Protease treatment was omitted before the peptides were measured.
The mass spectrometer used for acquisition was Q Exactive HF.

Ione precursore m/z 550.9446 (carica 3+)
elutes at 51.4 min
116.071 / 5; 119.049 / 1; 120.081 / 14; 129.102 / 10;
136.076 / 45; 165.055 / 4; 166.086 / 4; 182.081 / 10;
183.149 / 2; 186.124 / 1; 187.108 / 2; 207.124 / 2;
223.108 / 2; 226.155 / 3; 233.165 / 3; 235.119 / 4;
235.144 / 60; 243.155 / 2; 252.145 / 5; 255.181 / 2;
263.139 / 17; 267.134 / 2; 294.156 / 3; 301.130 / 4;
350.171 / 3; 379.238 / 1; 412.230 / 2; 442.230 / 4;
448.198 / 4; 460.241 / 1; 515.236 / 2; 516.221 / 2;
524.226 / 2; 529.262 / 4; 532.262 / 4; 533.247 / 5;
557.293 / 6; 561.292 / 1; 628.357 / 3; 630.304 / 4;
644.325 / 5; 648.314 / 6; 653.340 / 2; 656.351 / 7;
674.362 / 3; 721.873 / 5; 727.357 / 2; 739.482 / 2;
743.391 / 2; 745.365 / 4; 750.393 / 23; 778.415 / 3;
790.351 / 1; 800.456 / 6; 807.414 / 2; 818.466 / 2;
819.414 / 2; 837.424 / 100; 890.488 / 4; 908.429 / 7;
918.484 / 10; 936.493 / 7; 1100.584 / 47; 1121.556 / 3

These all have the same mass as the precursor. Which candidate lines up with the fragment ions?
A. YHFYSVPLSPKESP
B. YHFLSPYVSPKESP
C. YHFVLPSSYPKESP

Answer: B
Ion types: b and y; matched: 6 for A, 10 for B and 5 for C.

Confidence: 99%
What each peak is:
ion	m/z
imm(Y)	136.076
imm(F)	120.081
b7	908.429
b5	648.314
y5	557.293
y1	116.071
y6	644.325
b2	301.130
b6	745.365
b5-H2O	630.304
y4-H2O	442.230
b3	448.198
YVS internal	350.171
b6-H2O	727.357
y7	743.391
y4	460.241